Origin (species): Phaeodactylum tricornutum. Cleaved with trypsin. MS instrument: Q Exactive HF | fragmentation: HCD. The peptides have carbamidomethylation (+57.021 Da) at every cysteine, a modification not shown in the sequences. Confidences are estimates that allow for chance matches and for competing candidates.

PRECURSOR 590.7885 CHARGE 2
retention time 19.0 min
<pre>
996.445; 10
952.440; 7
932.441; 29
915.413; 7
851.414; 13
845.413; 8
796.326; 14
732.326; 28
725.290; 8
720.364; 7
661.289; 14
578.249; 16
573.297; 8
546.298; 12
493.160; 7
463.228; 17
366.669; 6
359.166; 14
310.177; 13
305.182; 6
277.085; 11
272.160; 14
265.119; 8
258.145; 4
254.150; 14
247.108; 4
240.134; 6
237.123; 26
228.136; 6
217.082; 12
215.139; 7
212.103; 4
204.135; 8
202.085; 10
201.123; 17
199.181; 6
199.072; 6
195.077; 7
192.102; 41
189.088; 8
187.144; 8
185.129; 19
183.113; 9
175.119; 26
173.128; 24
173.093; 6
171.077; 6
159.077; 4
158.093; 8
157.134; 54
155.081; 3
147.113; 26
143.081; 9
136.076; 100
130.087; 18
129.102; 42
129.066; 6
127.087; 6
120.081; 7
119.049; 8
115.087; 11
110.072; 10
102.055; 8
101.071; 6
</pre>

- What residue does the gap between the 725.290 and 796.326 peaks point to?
  The interval measures 71.036 and matches alanine (A), residue mass 71.037.

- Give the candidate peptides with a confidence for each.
  AISLAM(ox)DNSSR
Chance of being right: 0.90
Close rivals: -

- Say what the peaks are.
  175.119 (y1) | 463.228 (y4) | 578.249 (y5) | 725.290 (y6) | 796.326 (y7) | 996.445 (y9) | 185.129 (b2) | 272.160 (b3) | 158.093 (y1-17) | 661.289 (y6-64) | 732.326 (y7-64) | 845.413 (y8-64) | 932.441 (y9-64) | 254.150 (b3-18) | 157.134 (a2)

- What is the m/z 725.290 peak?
  Peak m/z 725.290 -> y6: the last 6 residues (MDNSSR), charge 1+.

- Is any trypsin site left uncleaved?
  There are none.

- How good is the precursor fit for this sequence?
  With a calculated m/z of 590.7850, the error comes to +6.0 ppm.

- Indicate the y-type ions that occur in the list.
  y1, y4, y5, y6, y7 and y9.